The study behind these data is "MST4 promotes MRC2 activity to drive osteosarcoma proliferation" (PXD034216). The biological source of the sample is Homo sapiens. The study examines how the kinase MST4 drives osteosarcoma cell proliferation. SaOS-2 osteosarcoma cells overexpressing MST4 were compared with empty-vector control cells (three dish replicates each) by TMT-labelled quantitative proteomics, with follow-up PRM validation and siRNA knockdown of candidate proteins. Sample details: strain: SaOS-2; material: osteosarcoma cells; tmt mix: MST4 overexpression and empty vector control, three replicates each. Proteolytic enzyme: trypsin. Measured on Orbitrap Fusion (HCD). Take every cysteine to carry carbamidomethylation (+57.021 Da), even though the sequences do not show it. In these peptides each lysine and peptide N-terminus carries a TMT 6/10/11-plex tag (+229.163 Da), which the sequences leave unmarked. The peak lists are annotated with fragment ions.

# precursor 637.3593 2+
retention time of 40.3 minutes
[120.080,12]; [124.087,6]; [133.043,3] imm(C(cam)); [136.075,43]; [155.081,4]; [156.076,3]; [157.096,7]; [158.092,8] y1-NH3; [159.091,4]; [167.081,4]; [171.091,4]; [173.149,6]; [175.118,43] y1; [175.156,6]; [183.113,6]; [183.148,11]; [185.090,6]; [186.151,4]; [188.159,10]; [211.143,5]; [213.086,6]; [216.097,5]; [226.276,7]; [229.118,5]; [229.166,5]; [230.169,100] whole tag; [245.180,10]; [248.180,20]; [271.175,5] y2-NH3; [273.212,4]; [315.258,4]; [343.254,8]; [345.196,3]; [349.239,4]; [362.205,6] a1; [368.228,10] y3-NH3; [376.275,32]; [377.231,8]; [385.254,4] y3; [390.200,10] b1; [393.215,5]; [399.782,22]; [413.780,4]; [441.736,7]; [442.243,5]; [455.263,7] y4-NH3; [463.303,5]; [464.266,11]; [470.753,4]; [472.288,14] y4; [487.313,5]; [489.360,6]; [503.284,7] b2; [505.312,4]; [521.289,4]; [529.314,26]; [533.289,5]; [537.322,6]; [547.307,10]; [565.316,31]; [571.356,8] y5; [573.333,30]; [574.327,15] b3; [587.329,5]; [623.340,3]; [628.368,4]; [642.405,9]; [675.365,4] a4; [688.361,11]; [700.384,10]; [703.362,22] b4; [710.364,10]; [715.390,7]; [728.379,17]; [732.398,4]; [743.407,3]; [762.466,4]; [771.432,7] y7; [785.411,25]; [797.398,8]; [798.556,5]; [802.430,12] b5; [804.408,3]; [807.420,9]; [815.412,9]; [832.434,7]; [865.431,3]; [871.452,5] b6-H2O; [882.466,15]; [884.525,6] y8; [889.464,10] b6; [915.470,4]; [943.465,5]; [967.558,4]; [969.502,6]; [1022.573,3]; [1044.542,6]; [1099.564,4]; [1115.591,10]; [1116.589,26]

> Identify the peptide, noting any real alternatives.
CLAEVSPLR - secure

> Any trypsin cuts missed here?
It has none.

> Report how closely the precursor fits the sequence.
The m/z calculates to 637.3604, so the error is -1.8 ppm.

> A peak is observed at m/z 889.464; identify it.
m/z 889.464 represents b6, namely the first 6 residues (CLAEVS), charge 1+.

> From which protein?
Transcriptional adapter 2-beta (TADA2B, Q86TJ2), residues 12 to 20.